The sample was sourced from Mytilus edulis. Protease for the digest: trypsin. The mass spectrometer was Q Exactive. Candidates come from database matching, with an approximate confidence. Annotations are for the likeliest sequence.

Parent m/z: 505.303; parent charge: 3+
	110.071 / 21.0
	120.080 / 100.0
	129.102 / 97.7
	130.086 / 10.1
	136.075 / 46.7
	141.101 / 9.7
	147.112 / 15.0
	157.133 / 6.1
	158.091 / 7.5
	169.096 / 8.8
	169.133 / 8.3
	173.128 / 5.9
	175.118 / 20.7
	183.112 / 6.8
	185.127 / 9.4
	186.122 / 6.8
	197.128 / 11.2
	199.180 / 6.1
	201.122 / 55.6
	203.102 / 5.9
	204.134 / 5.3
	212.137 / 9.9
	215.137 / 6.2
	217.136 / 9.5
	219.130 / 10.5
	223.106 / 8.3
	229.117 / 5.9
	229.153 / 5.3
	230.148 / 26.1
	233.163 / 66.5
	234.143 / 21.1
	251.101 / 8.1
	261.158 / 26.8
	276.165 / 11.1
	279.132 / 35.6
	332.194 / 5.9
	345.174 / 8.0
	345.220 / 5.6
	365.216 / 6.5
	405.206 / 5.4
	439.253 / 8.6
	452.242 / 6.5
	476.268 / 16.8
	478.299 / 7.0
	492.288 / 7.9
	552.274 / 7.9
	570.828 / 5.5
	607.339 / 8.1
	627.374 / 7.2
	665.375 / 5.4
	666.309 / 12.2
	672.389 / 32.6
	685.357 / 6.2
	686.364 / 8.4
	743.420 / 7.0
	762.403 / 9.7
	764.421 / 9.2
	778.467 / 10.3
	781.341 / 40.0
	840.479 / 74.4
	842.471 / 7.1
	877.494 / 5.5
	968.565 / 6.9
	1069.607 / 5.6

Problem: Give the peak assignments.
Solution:
147.112,y1
234.143,y2
476.268,y4
672.389,y6
743.420,y7
840.479,y8
968.565,y9
1069.607,y10
570.828,y11(2+)
627.374,y12(2+)
261.158,b2
129.102,y1-18
130.086,y1-17
345.174,y3-18
233.163,a2
332.194,internal FLA
365.216,internal PAPV
439.253,internal PVLE
478.299,internal PAPVL
607.339,internal PAPVLE
120.080,imm F

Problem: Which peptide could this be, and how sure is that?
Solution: IFLATKPAPVLESK - confident

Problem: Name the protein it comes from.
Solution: AP-3 complex subunit beta (MEDL_63553, A0A8S3V666), residues 530 to 543; the same sequence is also encoded elsewhere (other genes: 1).

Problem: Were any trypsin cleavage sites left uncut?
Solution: None present.

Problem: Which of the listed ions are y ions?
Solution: y1, y2, y4, y6, y7, y8, y9, y10, y11 and y12.